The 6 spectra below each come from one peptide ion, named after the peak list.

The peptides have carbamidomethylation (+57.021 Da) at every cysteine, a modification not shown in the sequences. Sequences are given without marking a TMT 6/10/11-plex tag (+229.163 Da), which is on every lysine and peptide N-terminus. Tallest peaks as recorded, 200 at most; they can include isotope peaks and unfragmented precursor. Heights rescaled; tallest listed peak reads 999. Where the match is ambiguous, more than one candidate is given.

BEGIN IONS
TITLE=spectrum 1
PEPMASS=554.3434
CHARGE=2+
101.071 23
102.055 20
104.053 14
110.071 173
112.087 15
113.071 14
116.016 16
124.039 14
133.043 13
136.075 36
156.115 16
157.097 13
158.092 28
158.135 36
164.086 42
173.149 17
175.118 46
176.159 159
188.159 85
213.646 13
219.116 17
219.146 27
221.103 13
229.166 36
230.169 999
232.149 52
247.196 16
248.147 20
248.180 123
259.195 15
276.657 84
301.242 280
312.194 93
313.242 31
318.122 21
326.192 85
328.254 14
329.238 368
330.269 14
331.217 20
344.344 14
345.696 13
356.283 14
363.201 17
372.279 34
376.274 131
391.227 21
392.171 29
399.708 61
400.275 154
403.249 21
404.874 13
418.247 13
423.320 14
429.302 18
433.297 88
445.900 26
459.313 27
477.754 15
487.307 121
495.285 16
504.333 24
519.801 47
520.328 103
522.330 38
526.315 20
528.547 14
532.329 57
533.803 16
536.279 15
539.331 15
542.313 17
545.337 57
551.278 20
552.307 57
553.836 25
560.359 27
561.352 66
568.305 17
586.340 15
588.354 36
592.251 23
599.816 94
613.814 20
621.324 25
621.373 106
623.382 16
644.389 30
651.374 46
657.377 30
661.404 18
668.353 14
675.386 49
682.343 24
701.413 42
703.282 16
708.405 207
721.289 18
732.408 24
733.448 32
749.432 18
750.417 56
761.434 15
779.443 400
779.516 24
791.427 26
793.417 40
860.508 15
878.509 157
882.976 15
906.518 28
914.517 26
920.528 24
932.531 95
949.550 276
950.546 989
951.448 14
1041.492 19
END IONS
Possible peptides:
1) VASTSGK	confident
Modifications: only the fixed ones | Elemental formula: C42[13C]8H88N10[15N]2O15 | Backbone bonds with an ion: 6 of 6 | Protein match: Uncharacterized protein (NEMVEDRAFT_v1g212384, A7SHJ7) | Residues the ladder does not order: none
Ion assignments:
y1 +K 376.274
y2 +G 433.297
y3 +S 520.328
y4 +T 621.373
y5 +S 708.405
y6 +A 779.443
b1 +V 329.238
b2 +A 400.275
b3 +S 487.307
b4 +T 588.354
b5 +S 675.386
b6 +G 732.408
y6-H2O 761.434
b5-H2O 657.377
a1 301.242
a2 372.279
a3 459.313
a4 560.359
p-H2O^2 545.337
tag ion 230.169

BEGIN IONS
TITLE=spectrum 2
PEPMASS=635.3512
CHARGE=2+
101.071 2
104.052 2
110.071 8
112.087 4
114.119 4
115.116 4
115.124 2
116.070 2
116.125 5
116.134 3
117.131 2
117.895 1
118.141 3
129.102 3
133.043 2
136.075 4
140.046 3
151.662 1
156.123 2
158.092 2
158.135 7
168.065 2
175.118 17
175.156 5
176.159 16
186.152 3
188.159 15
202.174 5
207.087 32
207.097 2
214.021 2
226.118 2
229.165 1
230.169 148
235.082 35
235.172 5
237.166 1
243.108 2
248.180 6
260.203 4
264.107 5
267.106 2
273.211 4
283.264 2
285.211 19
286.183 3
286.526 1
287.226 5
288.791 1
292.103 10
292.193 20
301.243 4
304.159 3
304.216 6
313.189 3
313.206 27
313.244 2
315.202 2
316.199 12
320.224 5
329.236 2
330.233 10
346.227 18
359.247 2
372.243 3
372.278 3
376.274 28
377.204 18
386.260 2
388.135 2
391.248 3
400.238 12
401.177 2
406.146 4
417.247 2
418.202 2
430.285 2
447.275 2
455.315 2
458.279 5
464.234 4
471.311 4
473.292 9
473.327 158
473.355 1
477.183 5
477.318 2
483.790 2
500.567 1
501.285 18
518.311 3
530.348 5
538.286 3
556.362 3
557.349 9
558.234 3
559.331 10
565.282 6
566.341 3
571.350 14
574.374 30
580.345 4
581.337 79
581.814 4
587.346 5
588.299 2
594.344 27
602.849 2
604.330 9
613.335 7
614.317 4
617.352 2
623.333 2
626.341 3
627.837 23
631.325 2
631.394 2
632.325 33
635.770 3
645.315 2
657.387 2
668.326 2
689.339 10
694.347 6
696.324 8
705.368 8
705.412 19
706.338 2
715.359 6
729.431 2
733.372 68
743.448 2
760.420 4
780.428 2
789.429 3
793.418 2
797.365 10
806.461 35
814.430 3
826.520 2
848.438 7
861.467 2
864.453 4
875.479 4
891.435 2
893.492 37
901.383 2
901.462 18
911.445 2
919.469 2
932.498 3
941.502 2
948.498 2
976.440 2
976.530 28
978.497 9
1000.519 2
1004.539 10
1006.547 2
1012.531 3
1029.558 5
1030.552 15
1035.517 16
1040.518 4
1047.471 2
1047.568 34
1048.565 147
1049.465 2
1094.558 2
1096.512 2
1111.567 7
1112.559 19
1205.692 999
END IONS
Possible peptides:
1) M[Oxidation]STMTPK	fairly confident
Modifications: oxidation on M1 | Elemental formula: C48[13C]8H98N10[15N]2O16S2 | Backbone bonds with an ion: 6 of 6 | Protein match: Transmembrane emp24 domain-containing protein (v1g194562, A7SXK3) | Residues the ladder does not order: none
Ion assignments:
y1 +K 376.274
y2 +P 473.327
y3 +T 574.374
y4 +M 705.412
y5 +T 806.461
y6 +S 893.492
b1 +M[Oxidation] 377.204
b2 +S 464.234
b3 +T 565.282
b4 +M 696.324
b5 +T 797.365
y1-NH3 359.247
y2-H2O 455.315
y3-H2O 556.362
y3-NH3 557.349
y5-NH3 789.429
y6-H2O 875.479
b2-CH4SO 400.238
b3-CH4SO 501.285
b4-CH4SO 632.325
b5-CH4SO 733.372
a4 668.326
p-H2O^2 626.341
M immonium 104.052
tag ion 230.169

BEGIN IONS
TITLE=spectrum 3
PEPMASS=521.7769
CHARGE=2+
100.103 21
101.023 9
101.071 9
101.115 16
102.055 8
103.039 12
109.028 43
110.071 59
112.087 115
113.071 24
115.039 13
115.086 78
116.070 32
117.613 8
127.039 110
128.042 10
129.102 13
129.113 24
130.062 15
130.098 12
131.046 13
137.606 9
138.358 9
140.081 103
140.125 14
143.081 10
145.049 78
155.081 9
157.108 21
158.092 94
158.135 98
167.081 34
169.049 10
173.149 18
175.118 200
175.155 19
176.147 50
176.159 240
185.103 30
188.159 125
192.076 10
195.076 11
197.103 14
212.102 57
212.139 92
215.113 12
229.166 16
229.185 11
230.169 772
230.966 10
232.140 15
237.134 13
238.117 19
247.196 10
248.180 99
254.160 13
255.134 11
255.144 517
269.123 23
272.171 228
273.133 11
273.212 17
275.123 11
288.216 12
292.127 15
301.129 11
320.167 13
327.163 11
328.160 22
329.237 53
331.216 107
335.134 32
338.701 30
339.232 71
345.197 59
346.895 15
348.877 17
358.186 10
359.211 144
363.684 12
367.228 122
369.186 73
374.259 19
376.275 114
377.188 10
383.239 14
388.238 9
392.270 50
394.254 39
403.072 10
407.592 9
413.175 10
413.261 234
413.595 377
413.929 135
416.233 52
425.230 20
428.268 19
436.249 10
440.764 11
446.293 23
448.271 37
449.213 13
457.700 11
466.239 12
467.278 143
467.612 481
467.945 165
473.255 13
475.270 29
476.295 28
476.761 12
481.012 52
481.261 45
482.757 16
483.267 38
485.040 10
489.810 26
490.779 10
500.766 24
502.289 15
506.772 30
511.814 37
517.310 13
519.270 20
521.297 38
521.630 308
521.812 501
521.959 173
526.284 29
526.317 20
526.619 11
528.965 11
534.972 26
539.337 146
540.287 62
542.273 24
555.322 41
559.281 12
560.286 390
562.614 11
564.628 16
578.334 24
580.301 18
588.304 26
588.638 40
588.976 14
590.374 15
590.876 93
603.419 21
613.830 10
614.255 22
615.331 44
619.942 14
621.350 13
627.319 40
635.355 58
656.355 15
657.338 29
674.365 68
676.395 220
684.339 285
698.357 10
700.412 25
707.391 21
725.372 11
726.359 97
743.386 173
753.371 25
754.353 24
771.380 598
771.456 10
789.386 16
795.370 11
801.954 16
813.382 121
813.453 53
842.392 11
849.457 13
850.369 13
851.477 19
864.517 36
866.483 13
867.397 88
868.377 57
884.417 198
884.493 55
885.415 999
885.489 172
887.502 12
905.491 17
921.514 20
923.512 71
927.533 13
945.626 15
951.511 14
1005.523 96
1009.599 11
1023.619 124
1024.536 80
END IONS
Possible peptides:
1) EGSGPNPR	confident
Modifications: only the fixed ones | Elemental formula: C40[13C]4H72N13[15N]O15 | Backbone bonds with an ion: 7 of 7 | Protein match: Calponin-homology (CH) domain-containing protein (NEMVEDRAFT_v1g200103, A7RPE4) | Residues the ladder does not order: none
Ion assignments:
y1 +R 175.118
y2 +P 272.171
y4 +PN 483.267
y5 +G 540.287
y6 +S 627.319
y7 +G 684.339
b1 +E 359.211
b2 +G 416.233
b4 +SG 560.286
b5 +P 657.338
b6 +N 771.380
y1-H2O 157.108
y1-NH3 158.092
y2-H2O 254.160
y2-NH3 255.144
y3-NH3 369.186
y4-NH3 466.239
b4-H2O 542.273
b6-H2O 753.371
b6-NH3 754.353
a1 331.216
a2 388.238
a3 475.270
a6 743.386
int. GPN 269.123
E immonium 102.055
R-NH3 immonium 112.087
R immonium 129.113
tag ion 230.169

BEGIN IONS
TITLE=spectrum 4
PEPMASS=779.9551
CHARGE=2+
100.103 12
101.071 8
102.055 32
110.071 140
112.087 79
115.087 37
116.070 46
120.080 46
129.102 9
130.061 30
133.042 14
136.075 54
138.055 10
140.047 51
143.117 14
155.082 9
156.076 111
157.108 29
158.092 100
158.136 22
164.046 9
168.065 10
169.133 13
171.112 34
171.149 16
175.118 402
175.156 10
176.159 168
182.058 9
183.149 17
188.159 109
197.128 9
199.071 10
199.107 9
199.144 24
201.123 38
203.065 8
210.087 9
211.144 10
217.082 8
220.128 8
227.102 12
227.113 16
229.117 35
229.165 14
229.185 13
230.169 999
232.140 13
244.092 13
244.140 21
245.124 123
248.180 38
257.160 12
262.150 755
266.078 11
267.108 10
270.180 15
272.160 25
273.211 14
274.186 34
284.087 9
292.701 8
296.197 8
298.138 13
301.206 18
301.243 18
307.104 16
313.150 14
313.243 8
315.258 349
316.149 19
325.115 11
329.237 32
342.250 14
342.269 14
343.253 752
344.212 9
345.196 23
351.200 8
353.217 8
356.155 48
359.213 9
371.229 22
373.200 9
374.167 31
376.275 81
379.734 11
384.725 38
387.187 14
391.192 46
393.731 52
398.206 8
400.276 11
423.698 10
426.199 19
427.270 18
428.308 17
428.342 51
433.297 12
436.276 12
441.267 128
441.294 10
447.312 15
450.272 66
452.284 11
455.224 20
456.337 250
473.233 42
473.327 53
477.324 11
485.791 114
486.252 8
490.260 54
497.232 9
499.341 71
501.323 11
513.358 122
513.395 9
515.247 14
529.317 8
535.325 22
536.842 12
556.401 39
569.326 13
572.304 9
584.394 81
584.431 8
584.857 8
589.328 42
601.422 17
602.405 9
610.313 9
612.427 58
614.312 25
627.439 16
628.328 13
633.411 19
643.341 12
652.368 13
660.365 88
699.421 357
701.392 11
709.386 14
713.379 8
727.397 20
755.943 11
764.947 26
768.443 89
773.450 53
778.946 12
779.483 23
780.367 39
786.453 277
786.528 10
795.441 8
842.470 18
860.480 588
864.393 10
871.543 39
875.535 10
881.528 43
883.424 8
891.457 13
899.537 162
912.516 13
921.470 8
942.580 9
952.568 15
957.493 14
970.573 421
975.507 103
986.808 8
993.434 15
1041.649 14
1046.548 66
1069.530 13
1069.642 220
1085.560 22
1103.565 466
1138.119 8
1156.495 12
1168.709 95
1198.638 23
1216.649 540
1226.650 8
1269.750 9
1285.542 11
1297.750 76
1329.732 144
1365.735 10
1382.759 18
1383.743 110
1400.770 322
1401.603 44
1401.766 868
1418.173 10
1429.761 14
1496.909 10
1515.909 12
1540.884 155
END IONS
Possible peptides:
1) LLGADSIAVVESR	confident
Modifications: only the fixed ones | Elemental formula: C65[13C]4H120N17[15N]O22 | Backbone bonds with an ion: 12 of 12 | Protein match: CNH domain-containing protein (NEMVEDRAFT_v1g81874, A7RHW0) | Residues the ladder does not order: none
Ion assignments:
y1 +R 175.118
y2 +S 262.150
y3 +E 391.192
y4 +V 490.260
y5 +V 589.328
y6 +A 660.365
y7 +I 773.450
y8 +S 860.480
y9 +D 975.507
y10 +A 1046.548
y11 +G 1103.565
y12 +L 1216.649
b1 +L 343.253
b2 +L 456.337
b3 +G 513.358
b4 +A 584.394
b5 +D 699.421
b6 +S 786.453
b7 +I 899.537
b8 +A 970.573
b9 +V 1069.642
b10 +V 1168.709
b11 +E 1297.750
y1-H2O 157.108
y1-NH3 158.092
y2-H2O 244.140
y2-NH3 245.124
y3-NH3 374.167
y4-NH3 473.233
y5-NH3 572.304
y6-NH3 643.341
y8-H2O 842.470
y9-H2O 957.493
y11-H2O 1085.560
y12-H2O 1198.638
b6-H2O 768.443
b7-H2O 881.528
b8-H2O 952.568
a1 315.258
a2 428.342
a4 556.401
a7 871.543
a8 942.580
a9 1041.649
a11 1269.750
int. LG-CO 143.117
int. LG 171.112
int. VV-CO 171.149
int. ES-H2O 199.071
int. VV 199.144
int. SI 201.123
int. DS 203.065
int. ES 217.082
int. VE 229.117
int. GAD 244.092
int. AVV 270.180
int. SIA 272.160
int. DSI-H2O 298.138
int. DSI 316.149
int. SIAV 371.229
int. ADSI 387.187
E immonium 102.055
R-NH3 immonium 112.087
tag ion 230.169

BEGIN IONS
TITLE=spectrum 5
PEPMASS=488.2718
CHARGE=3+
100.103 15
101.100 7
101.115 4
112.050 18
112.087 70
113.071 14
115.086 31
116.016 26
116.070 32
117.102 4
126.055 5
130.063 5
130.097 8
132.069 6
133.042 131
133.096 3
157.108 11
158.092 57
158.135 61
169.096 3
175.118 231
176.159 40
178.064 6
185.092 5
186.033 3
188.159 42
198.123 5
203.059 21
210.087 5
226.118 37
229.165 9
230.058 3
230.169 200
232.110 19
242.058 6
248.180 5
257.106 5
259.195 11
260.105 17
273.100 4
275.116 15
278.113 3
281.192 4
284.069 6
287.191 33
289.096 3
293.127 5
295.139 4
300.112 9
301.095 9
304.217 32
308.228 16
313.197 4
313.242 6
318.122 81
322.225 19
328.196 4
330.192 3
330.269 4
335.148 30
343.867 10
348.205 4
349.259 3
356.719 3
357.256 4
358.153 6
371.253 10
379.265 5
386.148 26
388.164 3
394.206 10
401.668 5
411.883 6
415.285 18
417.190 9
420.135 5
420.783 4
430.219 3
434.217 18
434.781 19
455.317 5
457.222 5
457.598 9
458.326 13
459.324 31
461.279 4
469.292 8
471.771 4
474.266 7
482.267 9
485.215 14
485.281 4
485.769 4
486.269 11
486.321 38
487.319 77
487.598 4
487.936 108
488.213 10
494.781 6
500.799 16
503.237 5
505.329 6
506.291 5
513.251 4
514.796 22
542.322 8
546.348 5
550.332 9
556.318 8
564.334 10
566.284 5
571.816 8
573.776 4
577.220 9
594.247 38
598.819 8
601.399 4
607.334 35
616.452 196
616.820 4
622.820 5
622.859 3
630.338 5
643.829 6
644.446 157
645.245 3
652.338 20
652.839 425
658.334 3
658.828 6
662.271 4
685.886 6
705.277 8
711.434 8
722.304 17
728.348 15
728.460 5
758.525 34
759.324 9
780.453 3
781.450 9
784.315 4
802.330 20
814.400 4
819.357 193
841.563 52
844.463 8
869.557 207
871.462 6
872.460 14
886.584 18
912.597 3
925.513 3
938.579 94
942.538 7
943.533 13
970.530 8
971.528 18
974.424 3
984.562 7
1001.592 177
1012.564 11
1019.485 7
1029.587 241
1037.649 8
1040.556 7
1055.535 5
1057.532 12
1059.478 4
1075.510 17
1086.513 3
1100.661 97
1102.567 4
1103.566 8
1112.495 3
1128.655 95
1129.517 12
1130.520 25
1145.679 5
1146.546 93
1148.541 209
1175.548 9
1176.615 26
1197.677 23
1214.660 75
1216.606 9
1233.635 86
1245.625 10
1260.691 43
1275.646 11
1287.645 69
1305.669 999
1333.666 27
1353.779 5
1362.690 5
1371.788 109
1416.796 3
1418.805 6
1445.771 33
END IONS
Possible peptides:
1) GKPQCVCR	confident
Modifications: only the fixed ones | Elemental formula: C55[13C]8H109N17[15N]2O16S2 | Backbone bonds with an ion: 7 of 7 | Protein match: Kazal-like domain-containing protein (NEMVEDRAFT_v1g107573, A7S7E5) | Residues the ladder does not order: none
Ion assignments:
y1 +R 175.118
y2 +C 335.148
y3 +V 434.217
y4 +C 594.247
y5 +Q 722.304
y6 +P 819.357
y7 +K 1176.615
b1 +G 287.191
b2 +K 644.446
b3^2 +P 371.253
b4 +Q 869.557
b5 +C 1029.587
b6 +V 1128.655
y1-H2O 157.108
y1-NH3 158.092
y2-NH3 318.122
y3-NH3 417.190
y4-NH3 577.220
y5-NH3 705.277
y6-NH3 802.330
y6-NH3^2 401.668
b5-NH3 1012.564
b5-H2O^2 506.291
b6-NH3^2 556.318
a1 259.195
a2 616.452
a4 841.563
a5 1001.592
a6 1100.661
p-H2O^3 482.267
int. PQC 386.148
int. QCV 388.164
int. CVC 420.135
int. PQCV 485.215
int. PQCVC 645.245
R-NH3 immonium 112.087
C(cam) immonium 133.042
tag ion 230.169

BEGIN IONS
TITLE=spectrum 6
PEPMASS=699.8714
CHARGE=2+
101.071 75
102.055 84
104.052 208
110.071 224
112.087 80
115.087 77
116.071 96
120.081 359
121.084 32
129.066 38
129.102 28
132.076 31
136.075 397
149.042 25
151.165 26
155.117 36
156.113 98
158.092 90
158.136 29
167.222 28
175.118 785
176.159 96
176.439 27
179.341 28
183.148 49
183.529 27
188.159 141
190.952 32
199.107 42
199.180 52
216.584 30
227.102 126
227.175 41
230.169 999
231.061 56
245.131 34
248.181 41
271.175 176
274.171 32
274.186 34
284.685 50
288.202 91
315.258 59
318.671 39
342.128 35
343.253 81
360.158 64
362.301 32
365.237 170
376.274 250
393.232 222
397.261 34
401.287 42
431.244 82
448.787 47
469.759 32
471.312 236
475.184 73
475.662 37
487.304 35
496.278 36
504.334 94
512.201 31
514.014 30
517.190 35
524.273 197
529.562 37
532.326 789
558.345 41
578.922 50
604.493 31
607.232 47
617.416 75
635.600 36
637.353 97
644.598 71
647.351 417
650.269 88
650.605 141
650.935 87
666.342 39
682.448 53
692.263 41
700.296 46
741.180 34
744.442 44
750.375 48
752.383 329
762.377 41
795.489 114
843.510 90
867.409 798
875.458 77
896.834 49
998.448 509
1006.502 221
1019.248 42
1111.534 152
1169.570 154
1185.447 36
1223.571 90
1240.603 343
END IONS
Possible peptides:
1) YMLDDMIIR	confident
Modifications: only the fixed ones | Elemental formula: C59[13C]4H104N13[15N]O17S2 | Backbone bonds with an ion: 8 of 8 | Protein match: Uncharacterized protein (NEMVEDRAFT_v1g222210, A7T4H0) | Residues the ladder does not order: none
Ion assignments:
y1 +R 175.118
y2 +I 288.202
y3 +I 401.287
y4 +M 532.326
y5 +D 647.351
y6 +D 762.377
y7 +L 875.458
y8 +M 1006.502
b1 +Y 393.232
b2 +M 524.273
b3 +L 637.353
b4 +D 752.383
b5 +D 867.409
b6 +M 998.448
b7 +I 1111.534
y1-NH3 158.092
y2-NH3 271.175
a1 365.237
a2 496.278
int. II-CO 199.180
int. II 227.175
int. DD 231.061
int. ML 245.131
int. MLD 360.158
int. MLDD 475.184
M immonium 104.052
R-NH3 immonium 112.087
Y immonium 136.075
tag ion 230.169

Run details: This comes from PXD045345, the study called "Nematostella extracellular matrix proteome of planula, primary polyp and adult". This one is from Nematostella vectensis. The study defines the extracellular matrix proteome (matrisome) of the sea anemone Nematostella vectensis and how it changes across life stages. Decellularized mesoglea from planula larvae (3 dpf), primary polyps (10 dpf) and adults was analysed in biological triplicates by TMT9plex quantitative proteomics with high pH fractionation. Cleavage enzyme: trypsin. Instrument for these spectra: Q Exactive.